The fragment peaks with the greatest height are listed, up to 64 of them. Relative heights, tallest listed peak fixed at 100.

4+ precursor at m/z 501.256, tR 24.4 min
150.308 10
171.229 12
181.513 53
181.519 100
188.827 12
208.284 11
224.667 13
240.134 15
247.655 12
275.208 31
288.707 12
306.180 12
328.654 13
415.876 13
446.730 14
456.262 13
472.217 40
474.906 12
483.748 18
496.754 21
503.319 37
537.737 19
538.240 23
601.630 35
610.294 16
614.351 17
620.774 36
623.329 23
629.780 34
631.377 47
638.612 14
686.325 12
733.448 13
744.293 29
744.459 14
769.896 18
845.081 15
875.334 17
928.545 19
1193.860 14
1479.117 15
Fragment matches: {"y(2)": 275.21, "y(8)-NH3²⁺": 456.26, "b(9)²⁺": 472.22, "p-H2O⁴⁺": 496.75, "y(4)": 503.32, "b(10)²⁺": 537.74, "b(10)²⁺ 13C": 538.24, "y(16)³⁺": 601.63, "b(6)": 610.29, "y(5)-NH3": 614.35, "b(12)-H2O²⁺": 620.77, "y(11)²⁺": 623.33, "b(12)²⁺": 629.78, "y(5)": 631.38, "b(13)²⁺": 686.33, "y(6)": 744.46, "y(8)": 928.55}
Candidates, best first:
#1 AKADSHFADMPSLQVEKK | firm
PTMs: none
Theoretical neutral mass: 2000.9990 Da
Source protein: Uncharacterized protein (CHLRE_11g478800v5, A0A2K3D8I4)
Species: Chlamydomonas reinhardtii
Observed mass: 2000.995 Da

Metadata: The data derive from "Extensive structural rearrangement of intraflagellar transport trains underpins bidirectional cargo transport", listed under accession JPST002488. organism=Chlamydomonas reinhardtii. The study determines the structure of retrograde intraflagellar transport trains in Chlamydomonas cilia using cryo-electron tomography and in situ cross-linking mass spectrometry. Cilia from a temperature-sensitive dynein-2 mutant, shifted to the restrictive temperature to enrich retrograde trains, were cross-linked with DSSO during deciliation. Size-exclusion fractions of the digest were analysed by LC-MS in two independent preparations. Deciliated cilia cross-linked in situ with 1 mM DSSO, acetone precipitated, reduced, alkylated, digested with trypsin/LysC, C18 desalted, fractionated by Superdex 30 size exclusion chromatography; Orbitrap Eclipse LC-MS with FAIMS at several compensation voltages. Conditions of this sample: strain: CC-4422 (dhc1b-3, mt+); genotype: dhc1b-3 temperature-sensitive dynein-2 heavy chain mutant; material: cilia; treatment: 34 °C for 10 hours, in situ DSSO cross-linking; medium: Tris-acetate-phosphate (TAP); extract: DSSO cross-linked peptides, size exclusion chromatography fraction; fraction: SEC C4. Proteolysis was carried out with trypsin. The measurements were made on Orbitrap Eclipse.